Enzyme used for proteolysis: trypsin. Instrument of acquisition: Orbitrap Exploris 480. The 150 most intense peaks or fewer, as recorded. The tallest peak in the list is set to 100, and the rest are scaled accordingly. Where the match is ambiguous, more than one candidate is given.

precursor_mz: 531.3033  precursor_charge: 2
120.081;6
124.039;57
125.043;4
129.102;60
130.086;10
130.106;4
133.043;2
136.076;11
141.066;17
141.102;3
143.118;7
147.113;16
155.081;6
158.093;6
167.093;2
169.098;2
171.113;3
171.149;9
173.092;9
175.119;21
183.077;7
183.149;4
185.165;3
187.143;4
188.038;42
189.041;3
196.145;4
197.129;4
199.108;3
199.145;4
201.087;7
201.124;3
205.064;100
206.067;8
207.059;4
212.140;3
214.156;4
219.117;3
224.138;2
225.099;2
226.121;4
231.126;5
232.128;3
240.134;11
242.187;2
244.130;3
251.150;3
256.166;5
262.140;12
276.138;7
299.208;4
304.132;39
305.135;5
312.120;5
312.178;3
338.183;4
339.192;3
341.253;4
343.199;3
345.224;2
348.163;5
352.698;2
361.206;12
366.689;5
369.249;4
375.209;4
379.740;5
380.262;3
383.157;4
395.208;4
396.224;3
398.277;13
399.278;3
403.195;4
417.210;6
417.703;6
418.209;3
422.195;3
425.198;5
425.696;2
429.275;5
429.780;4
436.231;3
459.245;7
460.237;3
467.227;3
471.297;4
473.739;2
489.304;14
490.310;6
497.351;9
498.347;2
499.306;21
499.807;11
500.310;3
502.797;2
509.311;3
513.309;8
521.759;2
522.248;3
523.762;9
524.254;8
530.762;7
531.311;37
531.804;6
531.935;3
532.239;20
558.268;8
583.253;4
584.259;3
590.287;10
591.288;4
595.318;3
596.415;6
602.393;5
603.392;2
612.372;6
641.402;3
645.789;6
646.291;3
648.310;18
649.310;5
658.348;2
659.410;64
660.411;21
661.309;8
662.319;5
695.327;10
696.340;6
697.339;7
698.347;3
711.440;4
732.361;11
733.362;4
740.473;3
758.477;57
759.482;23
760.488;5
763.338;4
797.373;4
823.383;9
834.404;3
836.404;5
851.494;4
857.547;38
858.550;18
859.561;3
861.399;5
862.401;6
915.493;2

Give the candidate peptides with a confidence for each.
1. GM(+15.99)VVGIKVDK 0.99

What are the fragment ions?
- 205.064: b2+
- 659.410: y6+
- 129.102: y1-H2O+
- 758.477: y7+
- 304.132: b3+
- 857.547: y8+
- 759.482: y7+ M+1
- 499.306: parent-CH4SO++
- 660.411: y6+ M+1
- 858.550: y8+ M+1
- 141.066: b2-CH4SO+
- 147.113: y1+
- 489.304: y4+
- 398.277: internal VGIK
- 262.140: y2+
- 361.206: y3+
- 499.807: parent-CH4SO++ M+1
- 240.134: b3-CH4SO+
- 130.086: y1-NH3+
- 206.067: b2+ M+1
- 276.138: a3+
- 490.310: y4+ M+1
- 305.135: b3+ M+1
- 429.275: y8++
- 760.488: y7+ M+2
- 256.166: internal VVG
- 602.393: y5+
- 379.740: y7++
- 471.297: y4-H2O+
- 375.209: a4+
- 341.253: internal IKV
- 369.249: internal VVGI
- 429.780: y8++ M+1
- 403.195: b4+
- 130.106: y1-H2O+ M+1
- 299.208: internal GIK
- 851.494: b9-CH4SO+
- 641.402: y6-H2O+
- 343.199: y3-H2O+
- 244.130: y2-H2O+
- 399.278: internal VGIK M+1
- 500.310: parent-CH4SO++ M+2
- 509.311: b6-CH4SO+
- 740.473: y7-H2O+
- 396.224: b5-CH4SO+
- 915.493: b9+
- 502.797: y9++
- 603.392: y5+ M+1
Probably co-isolated: EAEAAMFHR/2 at m/z 531.24, with y1+ 175.119, b2+ 201.087, y2+ 312.178, y3+ 459.245, y4+ 590.287, y6+ 732.361, y7+ 861.399